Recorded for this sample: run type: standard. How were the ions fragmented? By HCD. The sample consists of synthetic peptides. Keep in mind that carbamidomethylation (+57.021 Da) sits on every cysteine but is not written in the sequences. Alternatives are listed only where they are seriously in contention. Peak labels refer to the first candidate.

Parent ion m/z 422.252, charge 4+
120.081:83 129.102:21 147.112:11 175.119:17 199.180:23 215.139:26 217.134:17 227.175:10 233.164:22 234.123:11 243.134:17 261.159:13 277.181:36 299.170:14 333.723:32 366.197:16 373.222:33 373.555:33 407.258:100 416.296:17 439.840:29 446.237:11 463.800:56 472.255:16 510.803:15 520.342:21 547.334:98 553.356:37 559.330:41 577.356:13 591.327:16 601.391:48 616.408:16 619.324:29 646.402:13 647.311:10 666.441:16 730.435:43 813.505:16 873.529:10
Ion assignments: imm F = 120.08 | y1 = 175.12 | int(LL-CO) = 199.18 | int(LL) = 227.18 | int(LF-CO) = 233.16 | int(LF) = 261.16 | y4 2+ = 277.18 | b3 = 299.17 | y5 2+ = 333.72 | y6 2+ = 407.26 | y3 = 416.30 | b4 = 446.24 | y7 2+ = 463.80 | y8 2+ = 520.34 | y4 = 553.36 | y9 2+ = 577.36 | b6 = 647.31 | y5 = 666.44 | y6 = 813.51
Rank 1: IANFSNLLFLHLKR
Match probability: 0.99
PTMs: none | Theoretical neutral mass: 1684.9777 Da | Intensity explained: 50% | Bond coverage: 10 of 13 | Precursor neutral mass: 1684.979 Da | Residues the ladder does not order: I1-N3, L12-K13